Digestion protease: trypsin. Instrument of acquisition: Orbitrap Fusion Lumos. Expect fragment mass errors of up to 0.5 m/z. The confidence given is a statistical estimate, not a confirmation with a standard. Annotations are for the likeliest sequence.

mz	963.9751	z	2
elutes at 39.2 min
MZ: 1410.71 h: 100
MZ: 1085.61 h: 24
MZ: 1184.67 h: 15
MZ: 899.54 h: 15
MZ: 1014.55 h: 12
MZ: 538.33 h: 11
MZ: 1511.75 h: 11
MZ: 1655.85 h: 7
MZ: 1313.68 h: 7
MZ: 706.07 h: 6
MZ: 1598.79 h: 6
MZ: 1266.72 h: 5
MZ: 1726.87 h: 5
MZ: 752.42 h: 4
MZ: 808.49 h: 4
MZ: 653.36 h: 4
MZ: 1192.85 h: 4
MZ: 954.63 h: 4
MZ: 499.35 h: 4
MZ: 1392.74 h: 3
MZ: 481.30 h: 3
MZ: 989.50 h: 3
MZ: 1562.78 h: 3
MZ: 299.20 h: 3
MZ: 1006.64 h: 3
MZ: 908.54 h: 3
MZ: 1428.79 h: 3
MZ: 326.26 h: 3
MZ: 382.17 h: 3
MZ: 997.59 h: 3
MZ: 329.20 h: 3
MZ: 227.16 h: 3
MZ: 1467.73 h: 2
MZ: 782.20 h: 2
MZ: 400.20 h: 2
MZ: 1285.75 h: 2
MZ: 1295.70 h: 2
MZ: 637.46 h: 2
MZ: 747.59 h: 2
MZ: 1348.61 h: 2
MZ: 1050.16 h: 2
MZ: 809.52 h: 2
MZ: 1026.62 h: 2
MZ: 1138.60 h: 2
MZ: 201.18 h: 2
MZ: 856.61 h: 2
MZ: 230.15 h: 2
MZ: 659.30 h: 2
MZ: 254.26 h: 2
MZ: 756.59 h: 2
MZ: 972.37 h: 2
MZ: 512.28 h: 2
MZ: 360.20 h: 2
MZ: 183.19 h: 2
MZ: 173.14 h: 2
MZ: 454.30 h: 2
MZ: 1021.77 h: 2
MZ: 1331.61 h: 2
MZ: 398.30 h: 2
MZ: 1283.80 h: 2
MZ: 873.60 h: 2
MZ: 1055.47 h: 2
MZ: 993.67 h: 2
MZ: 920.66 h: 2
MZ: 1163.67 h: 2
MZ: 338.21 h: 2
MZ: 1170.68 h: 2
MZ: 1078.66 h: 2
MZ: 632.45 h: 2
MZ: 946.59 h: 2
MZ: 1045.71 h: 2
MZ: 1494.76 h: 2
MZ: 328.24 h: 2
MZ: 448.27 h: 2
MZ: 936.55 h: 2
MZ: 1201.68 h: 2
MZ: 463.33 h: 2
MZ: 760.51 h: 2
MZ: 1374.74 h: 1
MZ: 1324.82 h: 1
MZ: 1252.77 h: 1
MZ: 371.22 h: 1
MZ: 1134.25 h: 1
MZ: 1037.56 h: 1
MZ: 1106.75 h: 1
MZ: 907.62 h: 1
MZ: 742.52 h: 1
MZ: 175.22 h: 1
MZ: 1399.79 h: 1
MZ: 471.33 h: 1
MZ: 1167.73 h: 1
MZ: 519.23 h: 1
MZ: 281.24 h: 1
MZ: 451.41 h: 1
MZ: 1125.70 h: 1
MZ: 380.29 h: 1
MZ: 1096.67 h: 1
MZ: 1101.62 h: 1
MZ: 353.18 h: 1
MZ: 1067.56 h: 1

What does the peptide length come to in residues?
Residue count: 18.

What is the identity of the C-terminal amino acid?
R (arginine).

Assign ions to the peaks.
y4 538.33 | y5 +D 653.36 | y6 +V 752.42 | y7 +F 899.54 | y8 +D 1014.55 | y9 +A 1085.61 | y10 +V 1184.67 | y11 +E 1313.68 | y12 +P 1410.71 | y12^2+ 706.07 | y13 +T 1511.75 | y14 +S 1598.79 | y15 +G 1655.85 | y16 +A 1726.87 | b4 329.20 | y8-NH3 997.59 | y11-H2O 1295.70 | y12-H2O 1392.74 | y13-H2O^2+ 747.59 | b6-H2O 499.35

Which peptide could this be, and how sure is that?
VTAGSTPEVADFVDSLYR 0.99

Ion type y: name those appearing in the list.
y4, y5, y6, y7, y8, y9, y10, y11, y12, y13, y14, y15 and y16.

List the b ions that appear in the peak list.
b4.

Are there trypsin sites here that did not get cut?
None were missed.